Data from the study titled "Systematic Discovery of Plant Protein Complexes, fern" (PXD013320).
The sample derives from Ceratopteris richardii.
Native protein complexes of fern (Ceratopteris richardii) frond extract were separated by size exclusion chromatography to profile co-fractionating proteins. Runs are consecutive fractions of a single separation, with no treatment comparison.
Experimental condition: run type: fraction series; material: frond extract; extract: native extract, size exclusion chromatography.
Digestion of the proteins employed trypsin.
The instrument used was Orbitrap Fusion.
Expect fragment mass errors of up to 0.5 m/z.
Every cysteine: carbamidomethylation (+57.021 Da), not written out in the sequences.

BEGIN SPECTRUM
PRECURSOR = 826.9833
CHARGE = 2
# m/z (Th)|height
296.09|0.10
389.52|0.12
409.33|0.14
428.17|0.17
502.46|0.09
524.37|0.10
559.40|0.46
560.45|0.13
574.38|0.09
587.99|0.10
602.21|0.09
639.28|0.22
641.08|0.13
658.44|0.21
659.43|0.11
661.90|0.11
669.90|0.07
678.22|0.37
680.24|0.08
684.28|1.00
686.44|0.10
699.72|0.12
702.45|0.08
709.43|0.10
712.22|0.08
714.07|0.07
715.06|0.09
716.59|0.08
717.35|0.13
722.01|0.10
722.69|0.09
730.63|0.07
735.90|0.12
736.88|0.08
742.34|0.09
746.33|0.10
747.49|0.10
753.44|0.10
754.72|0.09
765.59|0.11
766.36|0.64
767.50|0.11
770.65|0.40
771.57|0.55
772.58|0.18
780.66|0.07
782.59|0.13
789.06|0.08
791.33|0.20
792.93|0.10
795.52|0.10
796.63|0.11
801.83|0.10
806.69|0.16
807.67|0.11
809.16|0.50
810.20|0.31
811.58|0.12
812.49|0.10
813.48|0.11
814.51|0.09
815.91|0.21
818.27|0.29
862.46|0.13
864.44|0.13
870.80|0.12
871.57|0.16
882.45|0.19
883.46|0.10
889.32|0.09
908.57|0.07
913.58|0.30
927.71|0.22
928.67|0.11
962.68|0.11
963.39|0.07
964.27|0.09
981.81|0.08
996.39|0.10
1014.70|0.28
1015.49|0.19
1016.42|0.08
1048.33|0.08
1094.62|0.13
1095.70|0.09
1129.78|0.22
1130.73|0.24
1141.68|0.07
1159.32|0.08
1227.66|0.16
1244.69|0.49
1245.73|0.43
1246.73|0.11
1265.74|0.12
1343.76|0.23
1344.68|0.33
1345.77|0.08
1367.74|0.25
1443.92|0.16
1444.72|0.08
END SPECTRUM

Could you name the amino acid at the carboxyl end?
Arginine, written R.

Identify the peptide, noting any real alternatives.
#1 LPVVDDSGVLVGLLTR [almost certain, 99%]

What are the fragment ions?
y_4 502.46
y_5 559.40
y_6 658.44
y_7 771.57
y_9 927.71
y_10 1014.70
y_11 1129.78
y_12 1244.69
y_13 1343.76
y_14^2+ 722.01
y_15^2+ 770.65
b_4 409.33
b_5 524.37
b_6 639.28
b_9 882.45
b_11 1094.62
y_12-17 1227.66
b_9-18 864.44
precursor-18^2+ 818.27
y_5 isotope 560.45
y_6 isotope 659.43
y_7 isotope 772.58
b_9 isotope 883.46
y_9 isotope 928.67
b_11 isotope 1095.70
y_12 isotope 1245.73

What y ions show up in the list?
y4, y5, y6, y7, y9, y10, y11, y12, y13, y14 and y15.

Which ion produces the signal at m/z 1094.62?
The ion at m/z 1094.62 is b_11, corresponding to the first 11 residues (LPVVDDSGVLV), charge 1+.

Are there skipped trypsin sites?
Count: 0.

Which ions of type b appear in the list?
b4, b5, b6, b9 and b11.